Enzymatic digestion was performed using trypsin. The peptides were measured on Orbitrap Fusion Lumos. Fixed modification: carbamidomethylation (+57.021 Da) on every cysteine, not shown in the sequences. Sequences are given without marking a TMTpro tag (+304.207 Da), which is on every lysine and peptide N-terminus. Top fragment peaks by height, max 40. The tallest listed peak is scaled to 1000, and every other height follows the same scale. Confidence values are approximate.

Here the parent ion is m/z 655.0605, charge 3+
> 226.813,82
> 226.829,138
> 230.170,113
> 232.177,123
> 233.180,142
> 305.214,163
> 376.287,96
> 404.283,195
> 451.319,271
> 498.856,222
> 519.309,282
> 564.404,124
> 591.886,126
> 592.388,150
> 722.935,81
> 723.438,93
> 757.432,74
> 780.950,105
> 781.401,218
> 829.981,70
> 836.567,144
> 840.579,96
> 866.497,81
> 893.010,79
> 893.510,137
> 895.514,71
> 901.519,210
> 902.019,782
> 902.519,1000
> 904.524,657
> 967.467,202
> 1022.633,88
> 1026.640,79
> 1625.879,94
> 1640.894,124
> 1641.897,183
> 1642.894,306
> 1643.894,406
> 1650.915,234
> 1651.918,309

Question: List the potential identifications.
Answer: VDFDADKLK (near certain, 99%)

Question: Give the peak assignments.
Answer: [(451.319, "y1"), (564.404, "y2"), (498.856, "y3²⁺"), (591.886, "y5²⁺"), (722.935, "y7²⁺"), (404.283, "b1"), (519.309, "b2"), (781.401, "b4"), (967.467, "b6"), (376.287, "a1"), (305.214, "cleaved tag"), (592.388, "y5²⁺ isotope"), (723.438, "y7²⁺ isotope")]

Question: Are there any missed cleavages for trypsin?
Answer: 1: after K7.

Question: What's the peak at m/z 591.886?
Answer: The peak at m/z 591.886 belongs to y5²⁺, i.e. the last 5 residues (ADKLK), charge 2+.